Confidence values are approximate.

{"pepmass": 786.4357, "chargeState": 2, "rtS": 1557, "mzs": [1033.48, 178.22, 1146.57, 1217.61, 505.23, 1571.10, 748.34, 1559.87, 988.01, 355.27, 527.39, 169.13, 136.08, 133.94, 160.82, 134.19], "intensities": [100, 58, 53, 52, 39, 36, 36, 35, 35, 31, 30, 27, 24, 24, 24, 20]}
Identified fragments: 505.23 (y5), 748.34 (y7 +KD), 1033.48 (y10 +GID), 1146.57 (y11 +L), 1217.61 (y12 +A), 355.27 (b3 +KLI)
Proposed peptide: KLIALGIDKDGEN(+0.98)GK
Probability correct: 50%
Neutral mass: 1570.857 Da

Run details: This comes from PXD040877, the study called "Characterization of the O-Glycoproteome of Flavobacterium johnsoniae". The biological material was derived from Flavobacterium johnsoniae UW101. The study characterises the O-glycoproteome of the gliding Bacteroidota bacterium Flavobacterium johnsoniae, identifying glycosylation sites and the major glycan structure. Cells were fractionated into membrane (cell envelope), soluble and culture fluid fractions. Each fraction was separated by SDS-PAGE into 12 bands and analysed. Experimental condition: strain: UW101; extract: SDS-PAGE gel bands, trypsin digest. Enzyme used for proteolysis: trypsin. MS instrument: Orbitrap Fusion Lumos.